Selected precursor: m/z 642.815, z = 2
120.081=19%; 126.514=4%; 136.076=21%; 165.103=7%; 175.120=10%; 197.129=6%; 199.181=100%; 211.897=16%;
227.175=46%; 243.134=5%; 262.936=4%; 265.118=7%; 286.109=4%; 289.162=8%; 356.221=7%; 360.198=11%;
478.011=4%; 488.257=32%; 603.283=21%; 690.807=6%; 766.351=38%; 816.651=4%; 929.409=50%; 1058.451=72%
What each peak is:
- 136.076: immonium Y
- 175.120: y1
- 199.181: a2
- 227.175: b2
- 243.134: LE internal
- 289.162: y3
- 356.221: b3
- 360.198: y4
- 488.257: y5
- 603.283: y6
- 766.351: y7
- 929.409: y8
- 1058.451: y9
Top candidate: LLEYYDQAGGR - confident, 99%
Modifications: none; Formula: C57H85N15O19; Share of listed intensity explained: 84%; Bonds covered: 8 of 10; Source protein: Uncharacterized protein YcbJ (ycbJ, P42242); Protein positions: 251-261; Protein's organism: Bacillus subtilis; Order taken from the database: none

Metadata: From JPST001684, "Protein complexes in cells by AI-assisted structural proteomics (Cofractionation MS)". Sample source (organism): Bacillus subtilis subsp. subtilis str. 168. Experimental condition: strain: 168. The peptides come from proteins digested with trypsin. For these measurements the instrument was Q Exactive.